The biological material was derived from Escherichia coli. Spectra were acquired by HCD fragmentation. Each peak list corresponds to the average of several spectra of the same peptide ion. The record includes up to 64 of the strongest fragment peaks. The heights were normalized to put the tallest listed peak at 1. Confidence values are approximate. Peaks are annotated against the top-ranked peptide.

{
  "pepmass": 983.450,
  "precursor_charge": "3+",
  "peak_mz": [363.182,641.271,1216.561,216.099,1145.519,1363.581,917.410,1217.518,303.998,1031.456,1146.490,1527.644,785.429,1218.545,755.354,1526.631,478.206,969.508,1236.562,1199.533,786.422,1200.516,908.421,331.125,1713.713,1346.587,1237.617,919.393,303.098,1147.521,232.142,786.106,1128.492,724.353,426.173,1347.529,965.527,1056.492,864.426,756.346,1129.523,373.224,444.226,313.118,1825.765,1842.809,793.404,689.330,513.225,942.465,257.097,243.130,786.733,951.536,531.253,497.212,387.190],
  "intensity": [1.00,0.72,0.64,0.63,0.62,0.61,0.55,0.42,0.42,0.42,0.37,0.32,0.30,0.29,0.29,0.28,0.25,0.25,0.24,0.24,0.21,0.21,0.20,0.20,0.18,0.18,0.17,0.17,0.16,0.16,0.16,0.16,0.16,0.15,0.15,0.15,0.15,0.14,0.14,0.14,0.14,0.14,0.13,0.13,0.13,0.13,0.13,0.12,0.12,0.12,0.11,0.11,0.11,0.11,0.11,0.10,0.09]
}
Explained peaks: 232.142 (y2 +GR), 363.182 (y3 +M), 478.206 (y4 +D), 641.271 (y5 +Y), 917.410 (y7 +YI), 1031.456 (y8 +N), 1145.519 (y9 +N), 1216.561 (y10 +A), 1363.581 (y11 +F), 1526.631 (y12 +Y), 216.099 (b2 +NT), 331.125 (b3 +D), 444.226 (b4 +L), 531.253 (b5 +S), 1236.562 (b11), 1128.492 (y9-NH3), 1199.533 (y10-NH3), 1346.587 (y11-NH3), 755.354 (y12-NH3^2), 1200.516 (y19-H2O^2), 313.118 (b3-H2O), 513.225 (b5-H2O), 1218.545 (b11-H2O), 373.224 (int. PFK), 497.212 (int. WYF), 1527.644 (y12 isotope)
ID: NTDLSFGPFKEWYFANNYIYDMGR 0.99
PTMs: none
Molecular formula: C138H186N32O39S
Calculated monoisotopic mass: 2947.3276 Da
Bond coverage: 15 of 23
Protein: Nucleoside-specific channel-forming protein Tsx (tsx, P0A927)
Position in protein: 113-136
Protein's organism: Escherichia coli
Order not fixed by the main ion series: N1-T2, F6-E11, Y18-I19, G23-R24